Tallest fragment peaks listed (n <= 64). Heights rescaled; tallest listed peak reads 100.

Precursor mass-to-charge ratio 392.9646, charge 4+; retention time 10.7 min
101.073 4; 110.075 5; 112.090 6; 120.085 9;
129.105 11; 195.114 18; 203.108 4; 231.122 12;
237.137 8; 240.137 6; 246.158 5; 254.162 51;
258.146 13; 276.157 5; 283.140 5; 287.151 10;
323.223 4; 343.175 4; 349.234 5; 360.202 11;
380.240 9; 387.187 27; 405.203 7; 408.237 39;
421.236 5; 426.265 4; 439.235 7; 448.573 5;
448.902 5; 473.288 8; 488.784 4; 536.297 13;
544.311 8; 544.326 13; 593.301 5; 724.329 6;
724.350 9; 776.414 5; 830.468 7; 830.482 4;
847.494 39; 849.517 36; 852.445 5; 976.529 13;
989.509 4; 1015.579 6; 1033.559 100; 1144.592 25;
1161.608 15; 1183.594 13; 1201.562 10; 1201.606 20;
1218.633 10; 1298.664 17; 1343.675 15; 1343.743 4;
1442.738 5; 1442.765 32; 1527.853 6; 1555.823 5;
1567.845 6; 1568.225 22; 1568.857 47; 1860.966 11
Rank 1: RPPGQGEFRALNAR
Certainty: 0.99
Mods: none
Chemical formula: C67H109N25O19
Calculated mass: 1567.8332 Da
Error: -2.5 ppm
Backbone bonds with an ion: 10 of 13
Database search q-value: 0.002
Protein's organism: Homo sapiens
Measured neutral mass: 1567.829 Da
Order taken from the database: R1-P2, F8-R9, A13-R14
Peak labels: 101.073 Imm-Q | 195.114 int(PP) | 237.137 b2-NH3 | 246.158 y2 | 254.162 b2 | 283.140 int(PGQ) | 323.223 a3 | 343.175 y3-NH3 | 360.202 y3 | 380.240 a4 | 408.237 b4 | 439.235 y12+++ | 473.288 y4 | 536.297 b5 | 544.326 y5 | 830.468 y7-NH3 | 847.494 y7 | 976.529 y8 | 1033.559 y9 | 1144.592 y10-NH3 | 1161.608 y10 | 1201.606 y11-NH3 | 1218.633 y11 | 1298.664 y12-NH3 | 1568.857 parent

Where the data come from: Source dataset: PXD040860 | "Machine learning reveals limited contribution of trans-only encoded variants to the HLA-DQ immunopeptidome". The sample under study is from Homo sapiens. Sample details: run type: fraction series; strain: IHW09100; material: HLA-homozygous B lymphoblastoid cells; medium: RPMI with 15% fetal bovine serum and sodium pyruvate; extract: HLA-DQ-bound peptides (SPVL3 antibody affinity eluate); fraction: RP-HPLC fraction 18. The peptides were not produced by a protease digestion step. The experiment used TripleTOF 5600 as its mass spectrometer.